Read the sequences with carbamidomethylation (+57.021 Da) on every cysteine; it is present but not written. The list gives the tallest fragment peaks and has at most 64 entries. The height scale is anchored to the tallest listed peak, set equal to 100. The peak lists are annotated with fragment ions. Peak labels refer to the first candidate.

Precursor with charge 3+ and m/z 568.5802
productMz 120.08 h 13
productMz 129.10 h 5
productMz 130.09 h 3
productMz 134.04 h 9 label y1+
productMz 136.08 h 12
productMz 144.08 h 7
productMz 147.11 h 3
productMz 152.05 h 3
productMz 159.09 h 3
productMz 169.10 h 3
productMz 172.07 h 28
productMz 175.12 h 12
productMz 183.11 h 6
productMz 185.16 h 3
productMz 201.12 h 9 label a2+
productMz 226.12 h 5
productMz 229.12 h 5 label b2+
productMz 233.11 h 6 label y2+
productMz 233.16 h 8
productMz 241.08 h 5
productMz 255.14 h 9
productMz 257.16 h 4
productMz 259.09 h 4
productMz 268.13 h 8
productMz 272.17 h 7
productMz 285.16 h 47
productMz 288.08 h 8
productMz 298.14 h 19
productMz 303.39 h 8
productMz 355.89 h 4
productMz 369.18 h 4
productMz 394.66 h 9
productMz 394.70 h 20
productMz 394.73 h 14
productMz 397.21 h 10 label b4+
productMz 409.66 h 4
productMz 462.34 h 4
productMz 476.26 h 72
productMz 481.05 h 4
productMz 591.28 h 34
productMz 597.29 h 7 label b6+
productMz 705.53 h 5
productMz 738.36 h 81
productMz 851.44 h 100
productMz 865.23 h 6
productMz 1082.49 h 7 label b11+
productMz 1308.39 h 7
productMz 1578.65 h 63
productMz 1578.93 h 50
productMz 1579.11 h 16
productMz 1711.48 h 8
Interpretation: EVAPAEVVDDGMEEVD, 0.90
Error: -3.3 ppm | Share of listed intensity explained: 7% | Bond coverage: 6 of 15 | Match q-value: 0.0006
Another precursor seems to contribute: NGLLFDGFPR (2+, m/z 568.30): b2+ at 172.07, y1+ at 175.12, y2+ at 272.17, b3+ at 285.16, y4+ at 476.26, y5+ at 591.28, y6+ at 738.36, y7+ at 851.44

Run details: This one is from Schistosoma mansoni. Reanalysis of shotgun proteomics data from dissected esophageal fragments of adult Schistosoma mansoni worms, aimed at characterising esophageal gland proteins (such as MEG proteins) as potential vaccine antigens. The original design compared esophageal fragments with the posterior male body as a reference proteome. Recorded for this sample: material: esophageal fragment of adult worm; time: adult, 45 days after mouse infection. Proteolysis: trypsin. Instrument of acquisition: Q Exactive HF.